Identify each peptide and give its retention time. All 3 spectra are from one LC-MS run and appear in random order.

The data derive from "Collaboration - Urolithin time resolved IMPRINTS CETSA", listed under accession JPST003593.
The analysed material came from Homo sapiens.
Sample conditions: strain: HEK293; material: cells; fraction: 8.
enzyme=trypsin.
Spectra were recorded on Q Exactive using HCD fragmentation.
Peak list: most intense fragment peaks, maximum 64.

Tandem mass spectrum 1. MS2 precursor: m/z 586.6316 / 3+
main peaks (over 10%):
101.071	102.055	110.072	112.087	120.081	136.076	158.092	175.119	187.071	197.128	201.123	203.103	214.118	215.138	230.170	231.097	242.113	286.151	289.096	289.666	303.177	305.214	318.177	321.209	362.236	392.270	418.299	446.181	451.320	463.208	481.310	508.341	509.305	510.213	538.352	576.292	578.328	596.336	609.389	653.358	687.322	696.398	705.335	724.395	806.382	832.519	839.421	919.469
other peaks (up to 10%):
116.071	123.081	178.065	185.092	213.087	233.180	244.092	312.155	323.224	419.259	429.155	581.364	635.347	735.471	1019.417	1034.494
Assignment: [+304.2071]-GFSGADLTEIC[+57.0215]QR, high
Ion assignments: 101.07 [Q immonium], 102.06 [E immonium], 112.09 [R-NH3 immonium], 120.08 [F immonium], 158.09 [y1-NH3], 175.12 [y1], 187.07 [internal AD], 197.13 [internal LT-H2O], 203.10 [internal TE-CO], 213.09 [internal TE-H2O], 215.14 [internal LT], 231.10 [internal TE], 244.09 [internal GAD], 286.15 [y2-NH3], 289.10 [internal C[+57.0215]Q], 303.18 [y2], 305.21 [tag ion], 362.24 [b1], 446.18 [y3-NH3], 463.21 [y3], 481.31 [a2], 509.31 [b2], 576.29 [y4], 578.33 [b3-H2O], 596.34 [b3], 635.35 [b4-H2O], 653.36 [b4], 687.32 [y5-H2O], 696.40 [a5], 705.34 [y5], 724.40 [b5], 806.38 [y6], 839.42 [b6], 919.47 [y7], 1034.49 [y8]
Eluted at 49.5 min

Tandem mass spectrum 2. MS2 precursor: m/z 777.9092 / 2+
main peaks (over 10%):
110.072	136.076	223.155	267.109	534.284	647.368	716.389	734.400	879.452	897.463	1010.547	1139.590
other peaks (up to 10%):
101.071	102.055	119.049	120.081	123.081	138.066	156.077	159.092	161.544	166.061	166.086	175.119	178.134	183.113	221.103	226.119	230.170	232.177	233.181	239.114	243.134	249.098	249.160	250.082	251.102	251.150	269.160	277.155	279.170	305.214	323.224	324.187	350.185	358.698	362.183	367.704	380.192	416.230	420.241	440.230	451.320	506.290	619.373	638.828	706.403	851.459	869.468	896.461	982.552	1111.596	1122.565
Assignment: [+304.2071]-DNLSYIEHIF, high
Ion assignments: 102.06 [E immonium], 110.07 [H immonium], 120.08 [F immonium], 136.08 [Y immonium], 166.09 [y1], 223.16 [internal HI-CO], 239.11 [internal EH-CO], 243.13 [internal IE], 249.10 [internal EH-H2O], 249.16 [internal YI-CO], 251.10 [internal SY], 251.15 [internal HI], 267.11 [internal EH], 277.16 [internal YI], 279.17 [y2], 305.21 [tag ion], 362.18 [internal IEH-H2O], 380.19 [internal IEH], 416.23 [y3], 420.24 [b1], 506.29 [a2], 534.28 [b2], 619.37 [a3], 638.83 [b8++], 647.37 [b3], 706.40 [a4], 716.39 [b4-H2O], 734.40 [b4], 869.47 [a5], 879.45 [b5-H2O], 897.46 [b5], 982.55 [a6], 1010.55 [b6], 1111.60 [a7], 1122.57 [b7-NH3], 1139.59 [b7]
Eluted at 65.6 min

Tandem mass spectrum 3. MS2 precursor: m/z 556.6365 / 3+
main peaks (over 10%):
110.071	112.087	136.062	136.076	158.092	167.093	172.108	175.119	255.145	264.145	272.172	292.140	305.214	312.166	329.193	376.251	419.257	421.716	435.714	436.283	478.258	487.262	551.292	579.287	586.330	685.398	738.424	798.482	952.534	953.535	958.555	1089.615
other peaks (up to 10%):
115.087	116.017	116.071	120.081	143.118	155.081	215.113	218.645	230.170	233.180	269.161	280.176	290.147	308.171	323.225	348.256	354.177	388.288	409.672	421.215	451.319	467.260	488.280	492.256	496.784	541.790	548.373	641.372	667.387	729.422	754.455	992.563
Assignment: [+304.2071]-NC[+57.0215]PH[+57.0215]IVVGTPGR, fairly high
Ion assignments: 110.07 [H immonium], 112.09 [R-NH3 immonium], 155.08 [internal PG], 158.09 [y1-NH3], 175.12 [y1], 215.11 [y2-NH3], 264.15 [internal PH[+57.0215]-CO], 280.18 [internal H[+57.0215]I-CO], 292.14 [internal PH[+57.0215]], 305.21 [tag ion], 308.17 [internal H[+57.0215]I], 312.17 [y3-NH3], 329.19 [y3], 419.26 [b1], 435.71 [b4++], 487.26 [y5], 492.26 [b5++], 496.78 [y9++], 541.79 [b6++], 551.29 [a2], 579.29 [b2], 586.33 [y6], 667.39 [y7-H2O], 685.40 [y7], 798.48 [y8], 992.56 [y9], 1089.62 [y10]
Eluted at 32.4 min